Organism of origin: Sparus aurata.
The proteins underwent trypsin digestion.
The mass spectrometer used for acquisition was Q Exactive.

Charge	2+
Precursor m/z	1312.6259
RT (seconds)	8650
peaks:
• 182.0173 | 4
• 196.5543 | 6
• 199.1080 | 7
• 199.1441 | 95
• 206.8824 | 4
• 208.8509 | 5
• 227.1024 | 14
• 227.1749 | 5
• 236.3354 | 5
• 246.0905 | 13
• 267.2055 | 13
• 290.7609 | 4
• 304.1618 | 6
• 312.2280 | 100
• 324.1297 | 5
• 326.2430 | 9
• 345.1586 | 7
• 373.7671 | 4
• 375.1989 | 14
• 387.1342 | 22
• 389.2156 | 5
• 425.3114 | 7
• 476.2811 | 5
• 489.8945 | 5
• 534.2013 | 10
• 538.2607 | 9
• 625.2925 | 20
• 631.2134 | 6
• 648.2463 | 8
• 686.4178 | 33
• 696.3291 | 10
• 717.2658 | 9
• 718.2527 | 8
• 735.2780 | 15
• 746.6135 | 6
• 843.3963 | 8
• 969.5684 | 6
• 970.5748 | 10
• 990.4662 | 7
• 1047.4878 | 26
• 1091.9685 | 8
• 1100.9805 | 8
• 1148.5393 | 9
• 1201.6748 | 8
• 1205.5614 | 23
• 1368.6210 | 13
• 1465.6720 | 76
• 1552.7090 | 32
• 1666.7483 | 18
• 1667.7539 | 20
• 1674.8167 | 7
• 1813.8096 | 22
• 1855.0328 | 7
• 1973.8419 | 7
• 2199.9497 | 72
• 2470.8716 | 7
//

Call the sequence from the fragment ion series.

The 2+ precursor ion, m/z 1312.6259, has neutral mass 2623.237 Da.

y-ion ladder, read starting at the C-terminus, from H2O plus a proton (19.018):
y2 304.1618: +285.1440 = a gap that could be E + R, or V + W
y3 375.1989: +71.0371 = A
y4 538.2607: +163.0618 = Y
y5 625.2925: +87.0318 = S
y6 696.3291: +71.0366 = A
y7 843.3963: +147.0672 = F
y8 990.4662: +147.0699 = F
y9 1047.4878: +57.0216 = G
y10 1148.5393: +101.0515 = T
y11 1205.5614: +57.0221 = G
y12 1368.6210: +163.0596 = Y
y13 1465.6720: +97.0510 = P
y14 1552.7090: +87.0370 = S
y15 1666.7483: +114.0393 = N
y16 1813.8096: +147.0613 = F
y17 1973.8419: +160.0323 = C(+57.02)
y19 2199.9497: +226.1078 = a gap that could be E + P
Gap from the last y ion to MH+: 424.29 = a gap, not read here

The b series goes from the N-terminus, and its starting value is a proton (1.007):
b2 199.1441: +198.1368 = perhaps V + V
b3 312.2280: +113.0839 = L/I
b4 425.3114: +113.0834 = L/I

Putting the steps together: (198.1368 Da)LL(226.1078 Da)C[Carbamidomethyl]FNSPYGTGFFASYA(285.1440 Da). This is not a full sequence. L stands for leucine or isoleucine, which have the same mass.

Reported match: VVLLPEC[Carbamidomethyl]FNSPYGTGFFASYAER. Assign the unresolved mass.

The gap of 198.1368 is VV, calculated 198.137.
The gap of 226.1078 is PE, calculated 226.095.
The gap of 285.1440 is ER, calculated 285.144.
Calculated mass 2623.242 Da; observed 2623.237 Da.

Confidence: 99%
Peaks accounted for:
199.1080 → int. PE-CO
199.1441 → b2
227.1024 → int. PE
227.1749 → int. LL
304.1618 → y2
312.2280 → b3
326.2430 → int. VLL
375.1989 → y3
387.1342 → int. PEC[Carbamidomethyl]
425.3114 → b4
534.2013 → int. PEC[Carbamidomethyl]F
538.2607 → y4
625.2925 → y5
648.2463 → int. PEC[Carbamidomethyl]FN
696.3291 → y6
735.2780 → int. PEC[Carbamidomethyl]FNS
843.3963 → y7
990.4662 → y8
1047.4878 → y9
1091.9685 → y19-NH3^2+
1148.5393 → y10
1205.5614 → y11
1368.6210 → y12
1465.6720 → y13
1552.7090 → y14
1666.7483 → y15
1667.7539 → y15 iso1
1813.8096 → y16
1973.8419 → y17
2199.9497 → y19